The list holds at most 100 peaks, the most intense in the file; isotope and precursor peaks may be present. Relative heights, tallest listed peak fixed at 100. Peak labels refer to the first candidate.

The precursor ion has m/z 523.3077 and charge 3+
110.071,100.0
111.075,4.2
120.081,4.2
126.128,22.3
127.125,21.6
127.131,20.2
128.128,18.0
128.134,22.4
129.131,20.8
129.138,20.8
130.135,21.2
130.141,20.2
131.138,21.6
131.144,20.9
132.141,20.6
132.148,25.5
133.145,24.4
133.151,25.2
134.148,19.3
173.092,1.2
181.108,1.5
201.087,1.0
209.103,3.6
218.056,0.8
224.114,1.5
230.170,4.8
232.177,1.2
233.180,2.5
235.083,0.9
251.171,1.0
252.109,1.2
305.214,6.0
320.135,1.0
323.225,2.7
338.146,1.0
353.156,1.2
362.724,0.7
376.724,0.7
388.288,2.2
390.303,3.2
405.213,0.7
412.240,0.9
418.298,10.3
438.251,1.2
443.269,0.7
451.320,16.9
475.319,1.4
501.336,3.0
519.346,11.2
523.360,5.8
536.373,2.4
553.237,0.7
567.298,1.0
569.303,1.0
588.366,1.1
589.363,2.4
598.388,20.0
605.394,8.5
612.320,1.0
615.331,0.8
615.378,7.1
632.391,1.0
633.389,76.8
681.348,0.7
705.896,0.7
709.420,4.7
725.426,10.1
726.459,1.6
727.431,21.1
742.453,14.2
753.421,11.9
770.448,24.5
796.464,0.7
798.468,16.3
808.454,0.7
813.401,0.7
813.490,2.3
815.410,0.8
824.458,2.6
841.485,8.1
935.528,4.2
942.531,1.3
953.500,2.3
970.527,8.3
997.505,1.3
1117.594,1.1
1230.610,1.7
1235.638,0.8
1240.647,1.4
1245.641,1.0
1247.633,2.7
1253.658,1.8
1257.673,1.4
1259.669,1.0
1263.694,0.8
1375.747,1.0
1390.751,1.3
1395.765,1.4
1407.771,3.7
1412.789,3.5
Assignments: 451.320 [y1 +K(tmtpro)], 598.388 [y2 +F], 727.431 [y3 +E], 798.468 [y4 +A], 935.528 [y5 +H], 418.298 [b1 +(tmtpro)-L], 519.346 [b2 +T], 633.389 [b3 +N], 770.448 [b4 +H], 841.485 [b5 +A], 970.527 [b6 +E], 1117.594 [b7 +F], 709.420 [y3-H2O], 567.298 [y7-NH3²⁺], 501.336 [b2-H2O], 615.378 [b3-H2O], 753.421 [b4-NH3], 376.724 [b4-H2O²⁺], 824.458 [b5-NH3], 412.240 [b5-H2O²⁺], 953.500 [b6-NH3], 390.303 [a1], 605.394 [a3], 742.453 [a4], 813.490 [a5], 942.531 [a6], 173.092 [int(AE-CO)], 181.108 [int(HA-CO)], 201.087 [int(AE)], 209.103 [int(HA)], 224.114 [int(NH-CO)], 252.109 [int(NH)], 320.135 [int(HAE-H2O)], 338.146 [int(HAE)], 353.156 [int(TNH)], 110.071 [imm. H], 120.081 [imm. F], 305.214 [cleaved tag], 126.128 [reporter ion], 127.125 [reporter ion], 127.131 [reporter ion], 128.128 [reporter ion], 128.134 [reporter ion], 129.131 [reporter ion], 129.138 [reporter ion], 130.135 [reporter ion], 130.141 [reporter ion], 131.138 [reporter ion], 131.144 [reporter ion], 132.141 [reporter ion], 132.148 [reporter ion], 133.145 [reporter ion], 133.151 [reporter ion], 134.148 [reporter ion], 111.075 [imm. H 13C]
Candidates:
1. (tmtpro)-LTNHAEFK(tmtpro): 99%
Modified residues: a TMTpro tag on the N-terminus and a TMTpro tag on K8
Monoisotopic mass: 1566.9015 Da
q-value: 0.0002
Protein: WD repeat domain 47 (Wdr47, G3V9M3)
Protein positions: 153-160
Observed mass: 1566.901 Da
Order taken from the database: none

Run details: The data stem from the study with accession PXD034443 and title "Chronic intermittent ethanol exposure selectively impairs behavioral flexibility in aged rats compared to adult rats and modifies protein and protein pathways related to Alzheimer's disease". Sampled organism(s): Rattus norvegicus. Sample conditions: material: hippocampus; time: young adult (8 weeks old at start); tmt mix: ethanol gavage and water gavage rats; fraction: 7. The peptides result from digestion with trypsin. Instrument used: Q Exactive HF.